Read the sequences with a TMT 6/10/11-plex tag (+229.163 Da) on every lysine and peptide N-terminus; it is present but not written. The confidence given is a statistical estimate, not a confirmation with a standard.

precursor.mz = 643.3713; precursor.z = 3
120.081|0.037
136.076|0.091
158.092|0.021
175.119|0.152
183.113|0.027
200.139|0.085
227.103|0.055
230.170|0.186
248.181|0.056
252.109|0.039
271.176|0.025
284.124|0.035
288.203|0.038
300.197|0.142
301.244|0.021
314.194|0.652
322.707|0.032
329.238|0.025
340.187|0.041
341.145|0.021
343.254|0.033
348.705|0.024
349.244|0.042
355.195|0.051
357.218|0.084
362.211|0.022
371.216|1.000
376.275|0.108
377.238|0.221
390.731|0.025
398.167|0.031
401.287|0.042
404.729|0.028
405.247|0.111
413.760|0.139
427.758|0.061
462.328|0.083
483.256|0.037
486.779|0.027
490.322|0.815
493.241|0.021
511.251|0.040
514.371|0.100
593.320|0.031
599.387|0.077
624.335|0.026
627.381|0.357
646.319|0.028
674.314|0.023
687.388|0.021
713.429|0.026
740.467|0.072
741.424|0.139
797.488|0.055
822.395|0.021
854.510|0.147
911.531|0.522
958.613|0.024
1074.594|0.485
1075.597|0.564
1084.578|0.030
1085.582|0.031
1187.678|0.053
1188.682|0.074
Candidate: FLHNIYGGGPEIILR, probability 99%
Mods: only the fixed ones
Calculated monoisotopic mass: 1927.0883 Da
Mass error: +2.0 ppm
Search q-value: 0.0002
Source protein: Ubiquitin carboxyl-terminal hydrolase (Usp20-33, Q8MSP3)
Measured neutral mass: 1927.092 Da
Peaks accounted for: 120.08 Imm-F; 136.08 Imm-Y; 158.09 y1-NH3; 175.12 y1; 227.10 int. PE; 230.17 whole tag; 252.11 int. HN; 271.18 y2-NH3; 284.12 int. GPE; 288.20 y2; 314.19 b3++; 340.19 int. PEI; 341.15 int. GGPE; 349.24 a1; 362.21 b4-H2O++; 371.22 b4++; 377.24 b1; 390.73 y7-NH3++; 401.29 y3; 427.76 b5++; 462.33 a2; 490.32 b2; 514.37 y4; 599.39 a3; 627.38 b3; 713.43 a4; 740.47 y6; 741.42 b4; 797.49 y7; 854.51 b5; 911.53 y9; 1074.59 b7; 1075.60 b7 M+1; 1187.68 y11; 1188.68 y11 M+1

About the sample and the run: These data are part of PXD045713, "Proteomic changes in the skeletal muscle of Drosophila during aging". Material from Drosophila melanogaster was analysed. The sample: run type: fraction series; strain: w1118; material: thorax (skeletal muscle), male; mixed conditions: age 1 week and 8 weeks; fraction: 13. The digestion used trypsin. Mass spectrometer Orbitrap Fusion, fragmentation HCD.